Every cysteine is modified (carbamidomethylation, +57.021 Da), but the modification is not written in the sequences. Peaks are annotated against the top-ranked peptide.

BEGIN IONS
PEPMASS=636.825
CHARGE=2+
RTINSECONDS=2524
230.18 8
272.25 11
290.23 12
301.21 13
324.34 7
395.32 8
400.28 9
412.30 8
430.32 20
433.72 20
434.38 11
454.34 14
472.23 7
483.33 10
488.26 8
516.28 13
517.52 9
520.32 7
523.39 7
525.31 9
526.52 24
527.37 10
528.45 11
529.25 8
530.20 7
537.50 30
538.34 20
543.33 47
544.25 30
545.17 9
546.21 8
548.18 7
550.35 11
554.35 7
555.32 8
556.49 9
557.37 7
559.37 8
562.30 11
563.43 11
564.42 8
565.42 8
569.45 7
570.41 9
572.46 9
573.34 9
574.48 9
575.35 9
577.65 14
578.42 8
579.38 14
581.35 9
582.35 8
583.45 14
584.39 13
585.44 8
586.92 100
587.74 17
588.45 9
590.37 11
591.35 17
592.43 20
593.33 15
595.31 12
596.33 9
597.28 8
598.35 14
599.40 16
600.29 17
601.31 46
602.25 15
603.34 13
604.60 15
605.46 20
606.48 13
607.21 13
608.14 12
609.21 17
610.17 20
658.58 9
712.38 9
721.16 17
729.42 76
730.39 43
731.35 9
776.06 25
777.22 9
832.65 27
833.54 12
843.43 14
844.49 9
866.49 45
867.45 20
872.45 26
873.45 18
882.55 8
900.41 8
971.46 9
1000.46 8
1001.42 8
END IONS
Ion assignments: {"272.25": "y2 or y5++", "430.32": "y4", "525.31": "y5-H2O", "543.33": "y5", "712.38": "b6-H2O or y6-NH3", "729.42": "y6", "843.43": "b7", "844.49": "b7 isotope", "866.49": "y7", "867.45": "y7 isotope", "900.41": "b8", "1001.42": "b9"}
Putative peptide: GYSVHWLGTPR
Assignment confidence: 0.99
Competing matches: none
Modifications: none
Formula: C59H85N17O15
Explained intensity: 18%
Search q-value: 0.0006
Source protein: UDP-N-acetylglucosamine--N-acetylmuramyl-(pentapeptide) pyrophosphoryl-undecaprenol N-acetylglucosamine transferase (murG, Q88N76)
Residues: 33-43
Taxon: Pseudomonas putida
Observed mass: 1271.635 Da

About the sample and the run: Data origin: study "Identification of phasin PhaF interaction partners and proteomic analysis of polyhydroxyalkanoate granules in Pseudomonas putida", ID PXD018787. Species sampled: Pseudomonas putida KT2440. Sample conditions: strain: KT2440; material: PHA granules; medium: M63 nitrogen-limited minimal medium with 15 mM sodium octanoate; time: 24 hours; extract: sucrose gradient granule isolation. Proteins were subjected to digestion with trypsin. Acquisition details: instrument LTQ Orbitrap Velos, fragmentation CID. Expect fragment mass errors of up to 0.5 m/z.